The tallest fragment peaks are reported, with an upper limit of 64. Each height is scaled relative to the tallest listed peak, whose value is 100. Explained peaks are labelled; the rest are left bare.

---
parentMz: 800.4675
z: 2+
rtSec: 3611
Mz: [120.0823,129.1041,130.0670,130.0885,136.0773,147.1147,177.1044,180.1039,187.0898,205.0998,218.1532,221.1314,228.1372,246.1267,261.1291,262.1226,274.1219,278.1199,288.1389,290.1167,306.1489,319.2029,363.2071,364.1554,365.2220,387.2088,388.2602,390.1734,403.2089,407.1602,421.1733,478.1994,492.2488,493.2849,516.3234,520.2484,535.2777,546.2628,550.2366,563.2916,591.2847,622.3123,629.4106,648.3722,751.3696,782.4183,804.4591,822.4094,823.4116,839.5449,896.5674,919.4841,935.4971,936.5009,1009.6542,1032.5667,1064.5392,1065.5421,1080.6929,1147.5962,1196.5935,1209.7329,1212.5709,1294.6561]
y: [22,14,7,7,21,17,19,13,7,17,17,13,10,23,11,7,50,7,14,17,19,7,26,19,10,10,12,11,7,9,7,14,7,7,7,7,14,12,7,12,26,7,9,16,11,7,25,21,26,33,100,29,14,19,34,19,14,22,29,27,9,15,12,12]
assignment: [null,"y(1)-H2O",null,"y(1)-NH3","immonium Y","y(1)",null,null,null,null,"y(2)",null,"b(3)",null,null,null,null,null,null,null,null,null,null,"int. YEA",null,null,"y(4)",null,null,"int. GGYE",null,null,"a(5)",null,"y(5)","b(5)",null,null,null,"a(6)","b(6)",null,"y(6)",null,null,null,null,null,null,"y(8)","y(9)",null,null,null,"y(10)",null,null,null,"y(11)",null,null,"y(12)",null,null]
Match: LGGYEAIGPILQGLAK
Confidence in the match: firm
Mods: none; Formula: C74H122N18O21; Intensity explained: 38%; Cleavages seen: 11 of 15; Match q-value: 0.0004; Residues whose order the peaks leave open: L1-G3, P9-I10, G13-L14

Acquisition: Sample conditions: material: bacterial cells; medium: meat simulation medium; time: exponential growth phase. Cleaved with trypsin. Instrument: Q Exactive HF-X; fragmentation: HCD.